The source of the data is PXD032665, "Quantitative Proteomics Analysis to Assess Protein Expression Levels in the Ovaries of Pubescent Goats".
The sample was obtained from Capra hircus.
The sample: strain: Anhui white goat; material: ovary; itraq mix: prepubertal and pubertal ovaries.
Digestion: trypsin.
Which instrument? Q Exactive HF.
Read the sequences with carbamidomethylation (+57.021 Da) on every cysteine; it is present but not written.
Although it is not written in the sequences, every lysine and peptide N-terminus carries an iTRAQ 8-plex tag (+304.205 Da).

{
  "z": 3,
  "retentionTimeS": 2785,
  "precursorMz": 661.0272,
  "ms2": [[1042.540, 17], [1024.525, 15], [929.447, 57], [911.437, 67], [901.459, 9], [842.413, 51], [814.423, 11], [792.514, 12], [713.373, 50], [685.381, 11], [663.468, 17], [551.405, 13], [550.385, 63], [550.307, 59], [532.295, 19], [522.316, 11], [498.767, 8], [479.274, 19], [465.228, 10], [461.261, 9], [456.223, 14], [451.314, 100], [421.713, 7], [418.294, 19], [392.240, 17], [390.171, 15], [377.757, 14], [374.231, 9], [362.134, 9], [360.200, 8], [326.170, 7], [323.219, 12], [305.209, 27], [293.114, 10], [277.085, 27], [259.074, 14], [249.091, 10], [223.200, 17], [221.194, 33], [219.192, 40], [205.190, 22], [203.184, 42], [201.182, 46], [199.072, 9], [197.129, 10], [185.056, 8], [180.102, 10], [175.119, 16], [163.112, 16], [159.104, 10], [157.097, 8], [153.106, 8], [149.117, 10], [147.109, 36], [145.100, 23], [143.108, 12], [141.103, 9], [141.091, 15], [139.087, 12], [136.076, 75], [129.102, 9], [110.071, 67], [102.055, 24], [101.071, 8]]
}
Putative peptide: SSAYESLM[Oxidation]EIVK - confident
Mods: oxidation on M8; Formula: C73[13C]14H145N19[15N]2O28S; Error: -5.1 ppm; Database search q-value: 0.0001; From protein: Importin subunit beta-1 (KPNB1, A0A452ENC7); Location: 526-537; Observed mass: 1980.060 Da
Matched peaks:
y1+	451.314
imm. Y	136.076
b6-H2O+	911.437
y2+	550.385
b3+	550.307
b6+	929.447
b5+	842.413
b4+	713.373
cleaved tag	305.209
internal M[Oxidation]E	277.085
imm. E	102.055
b3-H2O+	532.295
b2+	479.274
b1+	392.240
y3+	663.468
b7+	1042.540
b7-H2O+	1024.525
internal M[Oxidation]E-H2O	259.074
y4+	792.514
a3+	522.316
a5+	814.423
a4+	685.381
internal M[Oxidation]E-CO	249.091
b2-H2O+	461.261